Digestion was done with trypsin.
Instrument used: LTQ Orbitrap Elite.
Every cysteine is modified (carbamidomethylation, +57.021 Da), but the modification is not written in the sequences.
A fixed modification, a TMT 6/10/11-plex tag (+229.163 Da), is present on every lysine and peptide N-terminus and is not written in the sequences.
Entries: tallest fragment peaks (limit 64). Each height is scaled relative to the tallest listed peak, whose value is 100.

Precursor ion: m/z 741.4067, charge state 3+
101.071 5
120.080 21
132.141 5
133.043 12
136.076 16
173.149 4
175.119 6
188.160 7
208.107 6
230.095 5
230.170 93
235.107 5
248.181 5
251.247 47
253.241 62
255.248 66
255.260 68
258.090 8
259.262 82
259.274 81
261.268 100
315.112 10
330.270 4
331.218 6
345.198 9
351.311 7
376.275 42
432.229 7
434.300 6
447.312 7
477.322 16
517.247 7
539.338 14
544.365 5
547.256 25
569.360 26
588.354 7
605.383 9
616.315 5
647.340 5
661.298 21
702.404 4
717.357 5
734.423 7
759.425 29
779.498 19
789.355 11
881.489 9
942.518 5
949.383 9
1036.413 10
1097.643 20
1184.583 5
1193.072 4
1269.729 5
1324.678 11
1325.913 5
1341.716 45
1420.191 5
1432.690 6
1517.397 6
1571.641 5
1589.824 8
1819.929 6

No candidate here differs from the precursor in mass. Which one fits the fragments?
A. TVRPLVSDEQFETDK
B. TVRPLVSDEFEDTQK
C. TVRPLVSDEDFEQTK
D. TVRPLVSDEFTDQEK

TVRPLVSDEDFEQTK, labeled C. The b and y ions that match come to 3 for A, 4 for B, 8 for C and 4 for D.

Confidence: almost certain, 99%
Annotation:
y1: 376.275
y2: 477.322
y3: 605.383
y4: 734.423
y5: 881.489
b1: 331.218
b8: 1097.643
b10: 1341.716
y3-NH3: 588.354
b3-NH3: 569.360
b5-NH3: 779.498
b10-NH3: 1324.678
immonium Q: 101.071
immonium F: 120.080
intact tag: 230.170